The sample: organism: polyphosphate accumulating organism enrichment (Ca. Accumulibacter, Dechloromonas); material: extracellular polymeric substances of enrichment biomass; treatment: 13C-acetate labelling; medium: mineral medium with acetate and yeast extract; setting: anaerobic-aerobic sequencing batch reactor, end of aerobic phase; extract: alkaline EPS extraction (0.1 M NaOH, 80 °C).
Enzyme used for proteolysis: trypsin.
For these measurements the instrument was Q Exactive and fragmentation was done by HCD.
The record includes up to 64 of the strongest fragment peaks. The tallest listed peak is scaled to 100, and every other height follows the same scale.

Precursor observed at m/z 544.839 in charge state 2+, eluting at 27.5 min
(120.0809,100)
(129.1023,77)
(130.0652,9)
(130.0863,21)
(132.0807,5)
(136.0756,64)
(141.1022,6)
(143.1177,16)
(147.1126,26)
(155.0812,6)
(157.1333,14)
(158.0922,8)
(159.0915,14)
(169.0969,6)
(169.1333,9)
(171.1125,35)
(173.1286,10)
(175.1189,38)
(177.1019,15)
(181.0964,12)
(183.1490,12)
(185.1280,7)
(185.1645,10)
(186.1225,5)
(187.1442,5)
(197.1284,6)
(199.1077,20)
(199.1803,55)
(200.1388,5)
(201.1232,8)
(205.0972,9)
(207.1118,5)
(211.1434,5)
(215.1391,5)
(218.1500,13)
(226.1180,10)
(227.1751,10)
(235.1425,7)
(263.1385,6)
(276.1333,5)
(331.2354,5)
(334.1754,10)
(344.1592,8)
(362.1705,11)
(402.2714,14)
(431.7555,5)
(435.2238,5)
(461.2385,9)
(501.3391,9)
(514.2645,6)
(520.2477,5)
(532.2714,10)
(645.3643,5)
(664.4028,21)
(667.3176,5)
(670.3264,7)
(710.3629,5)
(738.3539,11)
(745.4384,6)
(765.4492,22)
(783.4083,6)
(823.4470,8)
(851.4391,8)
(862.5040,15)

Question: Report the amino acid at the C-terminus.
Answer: Lysine, i.e. K.

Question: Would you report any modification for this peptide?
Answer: No, none.

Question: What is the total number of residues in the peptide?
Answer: Peptide length = 10 residues.

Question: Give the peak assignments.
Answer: y1 +K at 147.11, y2 +A at 218.15, y3 +L at 331.24, y4 +A at 402.27, y5 +V at 501.34, y6 +Y at 664.40, y7 +T at 765.45, y8 +P at 862.50, y8^2 at 431.76, b2 +LL at 227.18, y1-H2O at 129.10, y1-NH3 at 130.09, y2-H2O at 200.14, y2-NH3 at 201.12, a2 at 199.18, int YVA at 334.18, int PTY-H2O at 344.16, int PTY at 362.17, int TYVA at 435.22, int PTYV at 461.24, int PTYVAL at 645.36, Imm-Y at 136.08

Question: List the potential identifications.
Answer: LLPTYVALAK
Reliability: 99%

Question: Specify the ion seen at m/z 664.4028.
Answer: m/z 664.4028 is identified as y6, representing the last 6 residues (YVALAK), charge 1+.

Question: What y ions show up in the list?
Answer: y1, y2, y3, y4, y5, y6, y7 and y8.

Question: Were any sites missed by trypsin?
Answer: None.

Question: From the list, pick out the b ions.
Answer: b2.